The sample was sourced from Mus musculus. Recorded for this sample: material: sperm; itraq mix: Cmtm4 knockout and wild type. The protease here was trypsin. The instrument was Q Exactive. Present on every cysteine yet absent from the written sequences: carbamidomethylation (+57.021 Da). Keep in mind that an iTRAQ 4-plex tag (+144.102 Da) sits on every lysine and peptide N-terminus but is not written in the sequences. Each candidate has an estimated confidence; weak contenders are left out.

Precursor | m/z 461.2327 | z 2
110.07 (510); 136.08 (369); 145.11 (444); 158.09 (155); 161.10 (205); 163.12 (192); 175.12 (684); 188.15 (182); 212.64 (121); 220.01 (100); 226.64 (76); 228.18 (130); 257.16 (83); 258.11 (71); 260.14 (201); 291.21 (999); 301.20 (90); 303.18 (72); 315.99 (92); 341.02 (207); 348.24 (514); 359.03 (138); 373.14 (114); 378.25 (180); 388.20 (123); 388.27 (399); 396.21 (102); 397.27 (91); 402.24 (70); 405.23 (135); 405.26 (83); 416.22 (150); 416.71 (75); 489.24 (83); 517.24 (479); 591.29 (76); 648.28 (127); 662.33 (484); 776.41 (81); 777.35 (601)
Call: DAGEMVR
Confidence: secure, 99%
Modifications: only the fixed ones
Molecular formula: C34[13C]3H64N11[15N]O13S
Monoisotopic mass: 920.4508 Da
Explained intensity: 35%
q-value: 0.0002
Neutral mass: 920.451 Da
Residues whose order the peaks leave open: none
Matched peaks:
110.07 (510) [none]; 136.08 (369) [none]; 145.11 (444) [intact tag]; 158.09 (155) [y1-NH3]; 161.10 (205) [none]; 163.12 (192) [none]; 175.12 (684) [y1]; 188.15 (182) [none]; 212.64 (121) [none]; 220.01 (100) [none]; 226.64 (76) [none]; 228.18 (130) [none]; 257.16 (83) [y2-NH3]; 258.11 (71) [int(AGE)]; 260.14 (201) [b1]; 291.21 (999) [none]; 301.20 (90) [none]; 303.18 (72) [a2]; 315.99 (92) [none]; 341.02 (207) [none]; 348.24 (514) [none]; 359.03 (138) [none]; 373.14 (114) [none]; 378.25 (180) [none]; 388.20 (123) [b3]; 388.27 (399) [none]; 396.21 (102) [none]; 397.27 (91) [none]; 402.24 (70) [none]; 405.23 (135) [y3]; 405.26 (83) [none]; 416.22 (150) [none]; 416.71 (75) [none]; 489.24 (83) [a4]; 517.24 (479) [b4]; 591.29 (76) [y5]; 648.28 (127) [b5]; 662.33 (484) [y6]; 776.41 (81) [none]; 777.35 (601) [none]